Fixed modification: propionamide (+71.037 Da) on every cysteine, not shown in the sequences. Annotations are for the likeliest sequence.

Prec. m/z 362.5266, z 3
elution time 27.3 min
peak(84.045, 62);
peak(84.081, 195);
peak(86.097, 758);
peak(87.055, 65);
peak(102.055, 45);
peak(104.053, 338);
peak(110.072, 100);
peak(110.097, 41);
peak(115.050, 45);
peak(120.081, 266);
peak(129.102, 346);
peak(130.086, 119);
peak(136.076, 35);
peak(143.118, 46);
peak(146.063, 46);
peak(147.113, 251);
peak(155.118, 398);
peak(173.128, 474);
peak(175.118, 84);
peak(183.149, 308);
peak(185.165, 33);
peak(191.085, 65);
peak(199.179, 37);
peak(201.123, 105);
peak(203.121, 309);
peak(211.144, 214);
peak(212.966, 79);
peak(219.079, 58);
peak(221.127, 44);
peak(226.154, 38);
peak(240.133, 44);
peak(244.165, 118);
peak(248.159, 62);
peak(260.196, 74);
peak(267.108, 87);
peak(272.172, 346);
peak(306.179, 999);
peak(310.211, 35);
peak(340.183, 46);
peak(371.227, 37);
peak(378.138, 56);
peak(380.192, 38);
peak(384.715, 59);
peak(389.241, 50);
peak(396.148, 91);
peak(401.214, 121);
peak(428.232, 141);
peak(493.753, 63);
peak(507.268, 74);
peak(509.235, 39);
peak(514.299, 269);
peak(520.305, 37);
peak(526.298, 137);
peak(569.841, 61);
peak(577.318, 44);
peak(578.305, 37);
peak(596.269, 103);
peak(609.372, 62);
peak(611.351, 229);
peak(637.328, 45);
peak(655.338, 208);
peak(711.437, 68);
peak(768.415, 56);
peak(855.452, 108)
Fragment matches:
y1+	147.113
y2+	260.196
y3+	389.241
y4+	526.298
y5+	655.338
y6+	768.415
y6++	384.715
y7+	855.452
y7++	428.232
y8++	493.753
y1-H2O+	129.102
y1-NH3+	130.086
y3-H2O+	371.227
y5-H2O+	637.328
a2+	203.121
int EHE-H2O	378.138
int IEH	380.192
int EHE	396.148
int IEHE	509.235
E-H2O immonium	84.045
K-NH3 immonium	84.081
L/I immonium	86.097
E immonium	102.055
M immonium	104.053
H immonium	110.072
Sequence: VMSIEHEIK, secure
PTMs: none | Formula: C47H80N12O15S | Calculated monoisotopic mass: 1084.5587 Da | Precursor error: -0.7 ppm | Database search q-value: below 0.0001 | Protein's organism: Bos taurus | Observed mass: 1084.558 Da | Order not fixed by the main ion series: none

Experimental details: The origin of the sample is Bos taurus. Sample conditions: strain: German Holstein; material: kidney cortex and medulla; medium: total mixed ration, 15% crude protein. Protease for the digest: trypsin. The mass spectrometer used for acquisition was Q Exactive HF.